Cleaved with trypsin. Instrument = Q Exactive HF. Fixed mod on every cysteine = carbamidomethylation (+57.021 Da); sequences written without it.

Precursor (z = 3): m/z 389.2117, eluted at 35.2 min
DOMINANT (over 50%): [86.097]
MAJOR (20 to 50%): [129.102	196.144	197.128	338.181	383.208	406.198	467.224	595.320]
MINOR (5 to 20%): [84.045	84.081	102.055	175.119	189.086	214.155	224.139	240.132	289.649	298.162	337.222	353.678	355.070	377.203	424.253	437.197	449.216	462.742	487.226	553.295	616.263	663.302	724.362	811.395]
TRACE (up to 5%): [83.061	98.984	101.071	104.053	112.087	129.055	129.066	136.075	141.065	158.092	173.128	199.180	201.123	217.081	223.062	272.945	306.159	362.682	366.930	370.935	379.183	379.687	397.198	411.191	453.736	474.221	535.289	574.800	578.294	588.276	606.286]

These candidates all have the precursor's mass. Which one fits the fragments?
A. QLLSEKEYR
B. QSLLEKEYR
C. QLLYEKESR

It is A, QLLSEKEYR.

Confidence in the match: 99%
Peak assignments:
  84.045 E-H2O immonium
  84.081 K-NH3 immonium
  86.097 L/I immonium
  101.071 a1
  102.055 E immonium
  112.087 R-NH3 immonium
  136.075 Y immonium
  158.092 y1-NH3
  173.128 internal LS-CO
  175.119 y1
  189.086 internal SE-CO
  201.123 internal LS
  214.155 a2
  217.081 internal SE
  224.139 b2-H2O
  289.649 y4-NH3²⁺
  298.162 y4²⁺
  337.222 b3-H2O
  338.181 y2
  353.678 y5-H2O²⁺
  362.682 y5²⁺
  383.208 prec-H2O³⁺
  397.198 y6-H2O²⁺
  406.198 y6²⁺
  424.253 b4-H2O
  449.216 y3-H2O
  453.736 y7-H2O²⁺
  462.742 y7²⁺
  467.224 y3
  474.221 internal SEKE
  553.295 b5-H2O
  578.294 y4-NH3
  595.320 y4
  724.362 y5
  811.395 y6